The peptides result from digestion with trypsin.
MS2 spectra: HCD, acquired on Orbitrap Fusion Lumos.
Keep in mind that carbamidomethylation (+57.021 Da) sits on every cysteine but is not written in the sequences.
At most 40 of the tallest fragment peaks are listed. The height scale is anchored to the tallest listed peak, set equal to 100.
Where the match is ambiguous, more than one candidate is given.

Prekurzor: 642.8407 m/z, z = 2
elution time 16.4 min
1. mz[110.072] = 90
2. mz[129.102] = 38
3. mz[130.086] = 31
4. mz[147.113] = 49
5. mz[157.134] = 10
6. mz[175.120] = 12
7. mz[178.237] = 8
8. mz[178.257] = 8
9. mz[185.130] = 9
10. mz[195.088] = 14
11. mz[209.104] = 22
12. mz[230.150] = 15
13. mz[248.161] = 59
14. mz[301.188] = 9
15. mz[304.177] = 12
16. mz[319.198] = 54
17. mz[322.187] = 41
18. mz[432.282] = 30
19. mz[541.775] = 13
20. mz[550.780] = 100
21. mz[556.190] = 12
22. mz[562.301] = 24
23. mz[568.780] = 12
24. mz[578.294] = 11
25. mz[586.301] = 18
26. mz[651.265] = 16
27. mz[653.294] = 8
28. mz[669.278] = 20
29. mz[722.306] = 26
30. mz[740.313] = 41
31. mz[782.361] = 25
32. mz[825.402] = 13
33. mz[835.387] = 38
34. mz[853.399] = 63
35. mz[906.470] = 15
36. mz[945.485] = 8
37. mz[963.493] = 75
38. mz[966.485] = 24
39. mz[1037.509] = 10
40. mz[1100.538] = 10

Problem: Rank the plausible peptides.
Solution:
1) IAHGCNSIIATK - 99%

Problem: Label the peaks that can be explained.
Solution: 550.780 [y10^2], 110.072 [H immonium], 963.493 [y9], 853.399 [b8], 248.161 [y2], 319.198 [y3], 147.113 [y1], 740.313 [b7], 322.187 [b3], 129.102 [y1-18], 835.387 [b8-18], 130.086 [y1-17], 432.282 [y4], 722.306 [b7-18], 966.485 [b9], 209.104 [internal AH], 586.301 [y11^2], 906.470 [y8], 230.150 [y2-18], 195.088 [internal HG], 541.775 [y10-18^2], 825.402 [a8], 304.177 [b3-18], 157.134 [a2], 185.130 [b2], 301.188 [y3-18], 945.485 [y9-18]

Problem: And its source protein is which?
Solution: Formate--tetrahydrofolate ligase (fhs, Q2RM91), residues 278 to 289 (not unique: other genes encoding it, 1).

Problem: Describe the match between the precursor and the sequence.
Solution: Calc. m/z 642.8401, error +1.0 ppm.

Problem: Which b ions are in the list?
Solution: b2, b3, b7, b8 and b9.

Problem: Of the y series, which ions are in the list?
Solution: y1, y2, y3, y4, y8, y9, y10 and y11.